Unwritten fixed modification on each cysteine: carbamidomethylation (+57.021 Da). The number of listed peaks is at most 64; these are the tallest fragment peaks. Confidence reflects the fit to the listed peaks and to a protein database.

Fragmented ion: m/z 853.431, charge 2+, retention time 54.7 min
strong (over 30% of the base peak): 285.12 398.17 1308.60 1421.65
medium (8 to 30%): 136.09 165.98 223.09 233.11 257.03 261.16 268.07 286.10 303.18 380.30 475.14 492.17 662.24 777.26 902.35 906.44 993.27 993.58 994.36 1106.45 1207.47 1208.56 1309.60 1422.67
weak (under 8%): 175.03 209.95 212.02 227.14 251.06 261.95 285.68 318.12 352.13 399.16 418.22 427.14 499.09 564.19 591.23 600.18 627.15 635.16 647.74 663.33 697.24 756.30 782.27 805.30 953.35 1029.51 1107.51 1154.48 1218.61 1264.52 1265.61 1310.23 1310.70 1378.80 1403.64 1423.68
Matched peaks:
175.03  y1 +R
492.17  y4 +GPY
591.23  y5 +V
662.24  y6 +A
777.26  y7 +D
906.44  y8 +E
993.27  y9 +S
1106.45  y10 +L
1207.47  y11 +T
1308.60  y12 +T
1421.65  y13 +I
285.12  b2 +FH
398.17  b3 +I
499.09  b4 +T
600.18  b5 +T
418.22  y3-NH3
475.14  y4-NH3
1403.64  y13-H2O
268.07  b2-NH3
782.27  b7-H2O
257.03  a2
380.30  y7-H2O++ or b3-H2O
136.09  immonium Y
399.16  b3 isotope
663.33  y6 isotope
1107.51  y10 isotope
1208.56  y11 isotope
1309.60  y12 isotope
1422.67  y13 isotope
Interpretation: FHITTLSEDAVGPYR (prob. 0.99)
Cleavages seen: 11 of 14
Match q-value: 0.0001

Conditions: Peptides were generated by digestion with trypsin. MS/MS fragmentation: HCD. Low-resolution MS/MS; allow 0.5 m/z on fragment masses.